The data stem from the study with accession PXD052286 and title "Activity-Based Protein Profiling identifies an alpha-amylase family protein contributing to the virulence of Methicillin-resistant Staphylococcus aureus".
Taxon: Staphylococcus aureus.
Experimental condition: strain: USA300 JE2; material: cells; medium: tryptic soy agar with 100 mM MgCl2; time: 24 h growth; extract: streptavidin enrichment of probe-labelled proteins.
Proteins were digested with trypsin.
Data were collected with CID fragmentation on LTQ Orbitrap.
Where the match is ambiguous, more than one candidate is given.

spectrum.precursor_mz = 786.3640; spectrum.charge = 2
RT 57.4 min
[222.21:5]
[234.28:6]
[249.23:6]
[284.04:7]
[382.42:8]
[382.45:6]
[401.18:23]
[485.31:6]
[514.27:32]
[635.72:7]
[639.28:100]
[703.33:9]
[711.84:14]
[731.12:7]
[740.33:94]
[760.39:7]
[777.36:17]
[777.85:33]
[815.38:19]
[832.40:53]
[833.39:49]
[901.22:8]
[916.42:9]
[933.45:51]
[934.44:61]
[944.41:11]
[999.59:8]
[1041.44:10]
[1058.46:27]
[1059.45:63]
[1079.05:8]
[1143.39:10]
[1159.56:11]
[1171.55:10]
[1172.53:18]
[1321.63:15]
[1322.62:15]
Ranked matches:
#1 DVWINGFTPQYTM - 99%
Modified residues: none | Chemical formula: C73H102N16O21S | Theoretical neutral mass: 1570.7126 Da | Error: +0.5 ppm | Backbone bonds with an ion: 6 of 12 | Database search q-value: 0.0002 | Measured neutral mass: 1570.713 Da | Peptide ends: one end was not made by the enzyme
Labelled peaks: 639.28 (y(5)), 740.33 (y(6)), 832.40 (b(7)), 933.45 (b(8)), 777.85 (p-NH3^2), 514.27 (b(4)), 1058.46 (y(9)), 401.18 (b(3)), 815.38 (b(7)-NH3), 777.36 (p-H2O^2), 1321.63 (b(11)), 944.41 (y(8)), 1171.55 (y(10)), 1041.44 (y(9)-NH3), 916.42 (b(8)-NH3)